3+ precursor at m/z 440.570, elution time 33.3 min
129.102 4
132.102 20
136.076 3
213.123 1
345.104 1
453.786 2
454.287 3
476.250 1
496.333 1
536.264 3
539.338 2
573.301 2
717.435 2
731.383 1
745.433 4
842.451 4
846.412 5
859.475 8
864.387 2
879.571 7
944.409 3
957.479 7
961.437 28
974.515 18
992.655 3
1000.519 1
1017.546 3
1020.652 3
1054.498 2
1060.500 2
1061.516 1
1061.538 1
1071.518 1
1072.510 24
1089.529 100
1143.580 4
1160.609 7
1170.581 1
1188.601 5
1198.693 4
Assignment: KPRLSYNDDVL
Posterior probability: 0.99
Competing matches: n/a
Modifications: none | Elemental formula: C58H94N16O19 | Intensity explained: 65% | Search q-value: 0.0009 | Species: Homo sapiens | Measured neutral mass: 1318.688 Da
Explained peaks: y1+ +L = 132.102, b6+ = 745.433, b7+ +N = 859.475, b9+ +DD = 1089.529, b10+ +V = 1188.601, b7-NH3+ = 842.451, b8-NH3+ = 957.479, b9-H2O+ = 1071.518, b9-NH3+ = 1072.510, b9-H2O++ = 536.264, b10-H2O+ = 1170.581, a6+ = 717.435, a9+ = 1061.538, a10+ = 1160.609, int(NDD) = 345.104, int(PRLSYN) = 731.383, imm. Y = 136.076

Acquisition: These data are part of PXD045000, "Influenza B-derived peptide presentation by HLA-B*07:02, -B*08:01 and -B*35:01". The sample material stems from Homo sapiens. Sample conditions: strain: C1R.B*07:02; material: B-lymphoblastoid cells; genotype: transfected with HLA-B*07:02; treatment: uninfected; extract: HLA class I peptides immunopurified with W6/32 antibody; fraction: pool 6. The peptides were not produced by a protease digestion step. Analysis was carried out on Q Exactive.